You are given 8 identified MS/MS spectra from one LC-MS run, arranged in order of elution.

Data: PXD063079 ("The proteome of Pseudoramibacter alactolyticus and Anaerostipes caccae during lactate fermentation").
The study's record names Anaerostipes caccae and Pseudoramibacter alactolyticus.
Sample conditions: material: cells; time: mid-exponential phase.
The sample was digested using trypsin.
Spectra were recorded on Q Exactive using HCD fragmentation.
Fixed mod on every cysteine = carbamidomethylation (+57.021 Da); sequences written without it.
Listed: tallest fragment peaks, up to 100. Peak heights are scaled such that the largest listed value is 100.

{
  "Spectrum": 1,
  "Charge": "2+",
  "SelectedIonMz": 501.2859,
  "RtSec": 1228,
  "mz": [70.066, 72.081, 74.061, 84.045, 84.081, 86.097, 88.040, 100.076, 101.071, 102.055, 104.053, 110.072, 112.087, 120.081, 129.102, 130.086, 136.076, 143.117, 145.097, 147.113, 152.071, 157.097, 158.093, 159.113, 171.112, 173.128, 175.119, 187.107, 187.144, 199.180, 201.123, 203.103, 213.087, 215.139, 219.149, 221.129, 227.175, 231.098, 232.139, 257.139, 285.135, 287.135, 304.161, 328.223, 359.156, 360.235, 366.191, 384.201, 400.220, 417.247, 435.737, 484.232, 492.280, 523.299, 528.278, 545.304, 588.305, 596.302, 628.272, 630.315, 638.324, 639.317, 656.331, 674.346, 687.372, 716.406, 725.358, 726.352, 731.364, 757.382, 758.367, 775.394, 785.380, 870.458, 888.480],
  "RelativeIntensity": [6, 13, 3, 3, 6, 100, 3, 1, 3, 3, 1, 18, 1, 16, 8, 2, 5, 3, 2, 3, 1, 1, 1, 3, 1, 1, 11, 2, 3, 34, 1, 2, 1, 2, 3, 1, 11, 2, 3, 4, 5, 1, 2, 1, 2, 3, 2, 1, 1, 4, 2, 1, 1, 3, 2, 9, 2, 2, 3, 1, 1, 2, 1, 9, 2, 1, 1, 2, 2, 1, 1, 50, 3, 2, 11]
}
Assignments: [(175.12, "y1"), (304.16, "y2"), (417.25, "y3"), (545.30, "y4"), (674.35, "y5"), (775.39, "y6"), (888.48, "y7"), (227.18, "b2"), (328.22, "b3"), (158.09, "y1-NH3"), (287.14, "y2-NH3"), (400.22, "y3-NH3"), (528.28, "y4-NH3"), (656.33, "y5-H2O"), (757.38, "y6-H2O"), (758.37, "y6-NH3"), (435.74, "y7-H2O^2"), (199.18, "a2"), (492.28, "prec-H2O^2"), (187.14, "LT-CO internal"), (203.10, "TE-CO internal"), (213.09, "TE-H2O internal"), (215.14, "LT internal"), (231.10, "TE internal"), (359.16, "TEQ internal"), (74.06, "imm. T"), (84.05, "imm. E-H2O"), (86.10, "imm. L/I"), (101.07, "imm. Q"), (102.06, "imm. E"), (112.09, "imm. R-NH3")]
Putative peptide: ILTEQLER
Match probability: 99%
PTMs: none | Bonds covered: 7 of 7

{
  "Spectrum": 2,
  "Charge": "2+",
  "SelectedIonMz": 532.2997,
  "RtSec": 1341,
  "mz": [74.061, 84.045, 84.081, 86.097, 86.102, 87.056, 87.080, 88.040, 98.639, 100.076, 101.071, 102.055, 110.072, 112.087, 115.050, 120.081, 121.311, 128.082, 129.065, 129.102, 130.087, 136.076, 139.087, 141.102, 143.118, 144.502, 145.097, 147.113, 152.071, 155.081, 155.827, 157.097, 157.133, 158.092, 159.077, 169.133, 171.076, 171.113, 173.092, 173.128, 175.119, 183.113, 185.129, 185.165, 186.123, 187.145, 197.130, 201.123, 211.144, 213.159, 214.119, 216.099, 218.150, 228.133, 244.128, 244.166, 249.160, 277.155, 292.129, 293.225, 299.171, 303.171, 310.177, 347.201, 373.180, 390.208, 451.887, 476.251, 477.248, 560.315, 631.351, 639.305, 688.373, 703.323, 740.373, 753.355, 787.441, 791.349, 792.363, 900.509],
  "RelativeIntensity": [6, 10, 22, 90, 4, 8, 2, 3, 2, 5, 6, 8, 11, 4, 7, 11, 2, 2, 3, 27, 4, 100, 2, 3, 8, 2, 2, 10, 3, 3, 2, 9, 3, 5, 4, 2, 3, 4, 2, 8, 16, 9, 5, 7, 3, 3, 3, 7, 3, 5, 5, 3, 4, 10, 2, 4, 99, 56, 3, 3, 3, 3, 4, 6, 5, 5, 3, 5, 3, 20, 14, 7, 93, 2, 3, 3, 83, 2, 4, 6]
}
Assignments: [(175.12, "y1"), (390.21, "y3"), (560.32, "y5"), (631.35, "y6"), (688.37, "y7"), (787.44, "y8"), (277.16, "b2"), (158.09, "y1-NH3"), (373.18, "y3-NH3"), (249.16, "a2"), (101.07, "GA-CO internal"), (129.07, "GA internal"), (129.10, "VG-CO internal"), (143.12, "GI-CO internal"), (157.10, "VG internal"), (171.11, "GI internal"), (185.17, "LV-CO internal"), (213.16, "LV internal"), (216.10, "NT internal"), (228.13, "IN internal"), (299.17, "GAGI internal"), (74.06, "imm. T"), (86.10, "imm. L/I"), (87.06, "imm. N"), (112.09, "imm. R-NH3"), (136.08, "imm. Y")]
Putative peptide: YLVGAGINTR
Match probability: 99%
PTMs: none | Bonds covered: 6 of 9

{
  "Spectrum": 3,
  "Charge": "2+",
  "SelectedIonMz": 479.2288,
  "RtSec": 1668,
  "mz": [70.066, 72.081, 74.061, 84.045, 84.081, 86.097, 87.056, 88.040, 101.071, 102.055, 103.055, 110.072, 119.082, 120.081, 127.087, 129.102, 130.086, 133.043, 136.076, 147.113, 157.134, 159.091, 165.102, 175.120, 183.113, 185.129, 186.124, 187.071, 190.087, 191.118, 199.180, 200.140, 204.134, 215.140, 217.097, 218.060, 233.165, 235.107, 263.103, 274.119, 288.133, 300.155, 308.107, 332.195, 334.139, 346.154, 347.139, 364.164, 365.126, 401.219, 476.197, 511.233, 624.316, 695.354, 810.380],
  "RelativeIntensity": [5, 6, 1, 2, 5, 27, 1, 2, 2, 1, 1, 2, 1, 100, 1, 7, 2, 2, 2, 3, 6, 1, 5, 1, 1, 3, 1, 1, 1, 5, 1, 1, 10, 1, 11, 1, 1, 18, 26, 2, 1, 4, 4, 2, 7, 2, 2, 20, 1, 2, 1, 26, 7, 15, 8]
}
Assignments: [(147.11, "y1"), (204.13, "y2"), (364.16, "y3"), (511.23, "y4"), (624.32, "y5"), (695.35, "y6"), (810.38, "y7"), (263.10, "b2"), (334.14, "b3"), (129.10, "y1-H2O"), (130.09, "y1-NH3"), (186.12, "y2-H2O"), (346.15, "y3-H2O"), (347.14, "y3-NH3"), (235.11, "a2"), (157.13, "AI-CO internal"), (185.13, "AI internal"), (187.07, "DA internal"), (218.06, "CG internal"), (300.16, "DAI internal"), (308.11, "FC internal"), (332.20, "AIF internal"), (365.13, "FCG internal"), (84.08, "imm. K-NH3"), (86.10, "imm. L/I"), (88.04, "imm. D"), (120.08, "imm. F"), (133.04, "imm. C(cam)")]
Putative peptide: FDAIFCGK
Match probability: 99%
PTMs: only the fixed ones | Bonds covered: 7 of 7

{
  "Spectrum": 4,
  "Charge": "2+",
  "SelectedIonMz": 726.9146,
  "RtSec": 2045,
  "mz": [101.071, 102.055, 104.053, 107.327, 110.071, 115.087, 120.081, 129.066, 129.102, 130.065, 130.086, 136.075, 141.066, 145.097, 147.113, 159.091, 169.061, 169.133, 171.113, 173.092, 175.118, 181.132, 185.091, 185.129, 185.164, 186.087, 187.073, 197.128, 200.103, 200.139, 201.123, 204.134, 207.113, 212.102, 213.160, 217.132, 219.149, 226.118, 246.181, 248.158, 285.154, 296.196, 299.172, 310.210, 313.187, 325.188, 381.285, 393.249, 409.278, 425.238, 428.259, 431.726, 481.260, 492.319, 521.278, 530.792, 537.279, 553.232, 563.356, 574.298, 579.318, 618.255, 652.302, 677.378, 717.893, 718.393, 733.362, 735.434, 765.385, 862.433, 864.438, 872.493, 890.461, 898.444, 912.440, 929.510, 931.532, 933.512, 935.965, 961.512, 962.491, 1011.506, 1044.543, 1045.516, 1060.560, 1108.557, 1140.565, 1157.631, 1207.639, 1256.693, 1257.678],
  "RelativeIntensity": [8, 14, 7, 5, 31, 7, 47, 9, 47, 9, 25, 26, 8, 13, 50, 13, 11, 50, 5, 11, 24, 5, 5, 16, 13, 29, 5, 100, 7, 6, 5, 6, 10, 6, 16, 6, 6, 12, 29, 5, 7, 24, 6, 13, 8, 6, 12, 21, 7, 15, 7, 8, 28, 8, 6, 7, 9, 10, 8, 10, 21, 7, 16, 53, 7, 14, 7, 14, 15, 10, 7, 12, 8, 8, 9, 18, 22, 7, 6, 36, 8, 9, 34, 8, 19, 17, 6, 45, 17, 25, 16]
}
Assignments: [(147.11, "y1"), (246.18, "y2"), (393.25, "y3"), (492.32, "y4"), (563.36, "y5"), (735.43, "y7"), (872.49, "y8"), (929.51, "y9"), (1044.54, "y10"), (1157.63, "y11"), (579.32, "y11^2"), (1256.69, "y12"), (677.38, "y13^2"), (197.13, "b2"), (296.20, "b3"), (409.28, "b4"), (718.39, "b7"), (890.46, "b9"), (961.51, "b10"), (481.26, "b10^2"), (1060.56, "b11"), (530.79, "b11^2"), (1207.64, "b12"), (129.10, "y1-H2O"), (130.09, "y1-NH3"), (169.13, "a2"), (381.29, "a4"), (933.51, "a10"), (145.10, "TA-CO internal"), (171.11, "AV internal"), (173.09, "TA internal"), (185.16, "VL-CO internal"), (213.16, "VL internal"), (310.21, "PVL internal"), (425.24, "PVLD internal"), (110.07, "imm. H"), (120.08, "imm. F")]
Putative peptide: VPVLDGHTAAVFVK
Match probability: 99%
PTMs: none | Bonds covered: 12 of 13

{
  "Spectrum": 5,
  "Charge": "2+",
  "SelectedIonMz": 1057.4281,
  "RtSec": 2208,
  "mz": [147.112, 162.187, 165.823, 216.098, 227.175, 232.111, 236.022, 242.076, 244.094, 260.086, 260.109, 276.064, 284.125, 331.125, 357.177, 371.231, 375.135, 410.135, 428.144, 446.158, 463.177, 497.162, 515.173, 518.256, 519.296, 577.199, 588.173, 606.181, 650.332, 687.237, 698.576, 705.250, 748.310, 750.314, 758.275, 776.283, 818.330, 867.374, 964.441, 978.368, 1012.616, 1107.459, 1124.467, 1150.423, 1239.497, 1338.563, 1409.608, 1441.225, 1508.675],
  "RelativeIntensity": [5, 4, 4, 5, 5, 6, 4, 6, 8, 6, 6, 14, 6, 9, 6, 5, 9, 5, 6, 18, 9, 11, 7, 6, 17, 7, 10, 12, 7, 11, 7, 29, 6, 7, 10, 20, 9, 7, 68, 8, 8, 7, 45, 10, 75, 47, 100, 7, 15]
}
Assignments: [(147.11, "y1"), (519.30, "y4"), (650.33, "y5"), (867.37, "y7"), (964.44, "y8"), (1124.47, "y9"), (1239.50, "y10"), (1338.56, "y11"), (1409.61, "y12"), (1508.68, "y13"), (260.09, "b3"), (331.13, "b4"), (446.16, "b5"), (606.18, "b6"), (705.25, "b7"), (776.28, "b8"), (1150.42, "b11"), (371.23, "y3-NH3"), (1107.46, "y9-NH3"), (242.08, "b3-H2O"), (428.14, "b5-H2O"), (588.17, "b6-H2O"), (687.24, "b7-H2O"), (758.28, "b8-H2O"), (216.10, "SGA internal"), (244.09, "GAD internal"), (276.06, "DC internal"), (375.14, "DCV internal")]
Putative peptide: DSGADCVAVDCPGCMMQIK
Match probability: 99%
PTMs: only the fixed ones | Bonds covered: 13 of 18

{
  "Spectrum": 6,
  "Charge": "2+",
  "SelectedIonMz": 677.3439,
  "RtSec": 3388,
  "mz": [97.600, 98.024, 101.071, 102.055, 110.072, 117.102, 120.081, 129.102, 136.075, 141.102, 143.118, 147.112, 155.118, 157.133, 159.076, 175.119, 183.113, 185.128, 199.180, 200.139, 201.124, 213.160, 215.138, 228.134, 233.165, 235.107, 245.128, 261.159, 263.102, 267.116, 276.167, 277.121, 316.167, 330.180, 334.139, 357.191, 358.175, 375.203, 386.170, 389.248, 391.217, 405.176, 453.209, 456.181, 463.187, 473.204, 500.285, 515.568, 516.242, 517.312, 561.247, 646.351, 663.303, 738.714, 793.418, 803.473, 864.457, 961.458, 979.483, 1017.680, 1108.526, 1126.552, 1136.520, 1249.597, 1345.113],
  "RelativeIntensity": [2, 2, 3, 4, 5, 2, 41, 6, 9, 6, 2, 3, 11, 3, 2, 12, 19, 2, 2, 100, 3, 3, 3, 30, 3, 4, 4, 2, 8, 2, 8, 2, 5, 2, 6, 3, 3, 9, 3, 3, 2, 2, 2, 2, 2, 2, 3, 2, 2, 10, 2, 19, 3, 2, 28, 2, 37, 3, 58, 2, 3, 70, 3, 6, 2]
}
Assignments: [(175.12, "y1"), (276.17, "y2"), (389.25, "y3"), (517.31, "y4"), (646.35, "y5"), (793.42, "y6"), (864.46, "y7"), (979.48, "y8"), (1126.55, "y9"), (228.13, "b2"), (375.20, "b3"), (500.29, "y4-NH3"), (357.19, "b3-H2O"), (358.18, "b3-NH3"), (473.20, "b4-NH3"), (200.14, "a2"), (215.14, "IT internal"), (233.17, "LF-CO internal"), (235.11, "FD-CO internal"), (261.16, "LF internal"), (263.10, "FD internal"), (334.14, "FDA internal"), (405.18, "FEQ internal"), (101.07, "imm. Q"), (102.06, "imm. E"), (120.08, "imm. F")]
Putative peptide: NLFDAFEQITR
Match probability: 99%
PTMs: none | Bonds covered: 9 of 10

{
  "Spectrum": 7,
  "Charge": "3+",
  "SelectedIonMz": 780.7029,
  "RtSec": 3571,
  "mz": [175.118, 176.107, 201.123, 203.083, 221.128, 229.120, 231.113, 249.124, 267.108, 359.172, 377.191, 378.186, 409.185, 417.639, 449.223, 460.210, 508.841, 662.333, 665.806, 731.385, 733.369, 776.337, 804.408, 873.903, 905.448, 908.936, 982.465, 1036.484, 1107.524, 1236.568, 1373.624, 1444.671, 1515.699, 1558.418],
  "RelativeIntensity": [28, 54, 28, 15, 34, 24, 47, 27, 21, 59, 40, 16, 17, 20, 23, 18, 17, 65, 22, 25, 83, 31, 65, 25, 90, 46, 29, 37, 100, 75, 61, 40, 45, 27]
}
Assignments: [(175.12, "y1"), (377.19, "y3"), (662.33, "y6"), (733.37, "y7"), (804.41, "y8"), (905.45, "y9"), (1036.48, "y10"), (1107.52, "y11"), (1236.57, "y12"), (1373.62, "y13"), (1444.67, "y14"), (1515.70, "y15"), (908.94, "y18^2"), (249.12, "b2"), (982.47, "b19^2"), (231.11, "b2-H2O"), (359.17, "b3-H2O"), (221.13, "a2"), (201.12, "LD-CO internal"), (203.08, "AM internal"), (229.12, "LD internal"), (267.11, "HE internal"), (409.19, "AAHE internal"), (449.22, "FAMV internal")]
Putative peptide: FTQFAMVAAHEAMTAAGLDMAR
Match probability: 99%
PTMs: none | Bonds covered: 14 of 21

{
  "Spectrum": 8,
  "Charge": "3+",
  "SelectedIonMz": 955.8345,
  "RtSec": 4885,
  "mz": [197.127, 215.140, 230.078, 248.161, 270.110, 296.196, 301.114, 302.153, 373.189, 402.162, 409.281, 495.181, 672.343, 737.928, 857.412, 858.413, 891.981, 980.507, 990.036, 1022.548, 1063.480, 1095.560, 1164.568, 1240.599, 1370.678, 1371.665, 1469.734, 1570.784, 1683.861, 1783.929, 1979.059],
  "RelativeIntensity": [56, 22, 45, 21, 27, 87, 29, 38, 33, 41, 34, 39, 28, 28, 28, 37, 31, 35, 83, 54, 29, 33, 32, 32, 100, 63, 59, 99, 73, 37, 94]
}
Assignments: [(248.16, "y2"), (980.51, "y8"), (1095.56, "y9"), (1370.68, "y11"), (1469.73, "y12"), (1570.78, "y13"), (1683.86, "y14"), (891.98, "y15^2"), (1979.06, "y17"), (990.04, "y17^2"), (402.16, "b4"), (270.11, "b3-NH3"), (197.13, "PV internal"), (215.14, "IT internal"), (230.08, "ND internal"), (296.20, "PVV internal"), (301.11, "AND internal"), (302.15, "GMI internal"), (373.19, "AGMI internal"), (409.28, "IPVV internal")]
Putative peptide: TANDAGMIIPVVITVFQDHSFTFITK
Match probability: 90%
PTMs: none | Bonds covered: 10 of 25